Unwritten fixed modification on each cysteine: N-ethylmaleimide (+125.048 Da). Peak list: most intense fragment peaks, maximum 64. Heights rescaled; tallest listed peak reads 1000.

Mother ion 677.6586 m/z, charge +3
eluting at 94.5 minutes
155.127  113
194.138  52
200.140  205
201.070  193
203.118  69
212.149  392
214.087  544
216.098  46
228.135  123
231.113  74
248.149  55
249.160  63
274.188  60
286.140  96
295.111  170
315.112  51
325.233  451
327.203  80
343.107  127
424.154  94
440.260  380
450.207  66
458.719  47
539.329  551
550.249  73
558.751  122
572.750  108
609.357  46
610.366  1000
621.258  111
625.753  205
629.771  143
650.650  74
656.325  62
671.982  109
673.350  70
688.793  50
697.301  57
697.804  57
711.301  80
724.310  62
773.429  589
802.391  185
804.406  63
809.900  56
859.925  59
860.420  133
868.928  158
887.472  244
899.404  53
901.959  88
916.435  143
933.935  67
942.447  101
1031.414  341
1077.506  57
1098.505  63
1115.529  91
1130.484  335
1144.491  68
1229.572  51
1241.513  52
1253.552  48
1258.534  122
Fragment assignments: 155.127 = y1 | 212.149 = y2 | 325.233 = y3 | 440.260 = y4 | 539.329 = y5 | 610.366 = y6 | 773.429 = y7 | 887.472 = y8 | 1115.529 = y9 | 1229.572 = y10 | 804.406 = y13++ | 868.928 = y14++ | 942.447 = y15++ | 295.111 = b2 | 424.154 = b3 | 673.350 = b5 | 802.391 = b6 | 916.435 = b7 | 458.719 = b7++ | 1144.491 = b8 | 572.750 = b8++ | 1258.534 = b9 | 629.771 = b9++ | 711.301 = b10++ | 194.138 = y2-H2O | 1098.505 = y9-NH3 | 859.925 = y14-H2O++ | 860.420 = y14-NH3++ | 933.935 = y15-NH3++ | 231.113 = b2-CH4SO | 656.325 = b5-NH3 | 899.404 = b7-NH3 | 450.207 = b7-NH3++ | 1241.513 = b9-NH3 | 621.258 = b9-NH3++ | 671.982 = precursor-NH3+++ | 286.140 = internal-AVD | 315.112 = internal-NC-CO | 343.107 = internal-NC
Proposed peptides:
#1 FM[Oxidation]EK[Label:13C(6)15N(2)]LENCNYAVDLGK[Label:13C(6)15N(2)] | confident
PTMs: oxidation on M2, a heavy SILAC label on K4 and a heavy SILAC label on K16; Monoisotopic mass: 2029.9460 Da; Precursor mass error: +3.9 ppm; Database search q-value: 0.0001; Order taken from the database: K4-L5

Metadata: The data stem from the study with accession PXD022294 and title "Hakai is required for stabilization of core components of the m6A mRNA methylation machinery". Sample from Drosophila melanogaster. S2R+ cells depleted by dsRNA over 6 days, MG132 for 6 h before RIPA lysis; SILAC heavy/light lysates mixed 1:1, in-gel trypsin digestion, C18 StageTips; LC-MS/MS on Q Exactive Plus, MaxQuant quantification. Sample details: strain: S2R+; material: cells; silac mix: Hakai knockdown (heavy) vs lacZ control knockdown (light), forward. The proteins were cleaved with trypsin. Spectra were acquired by HCD fragmentation; the instrument was Q Exactive Plus.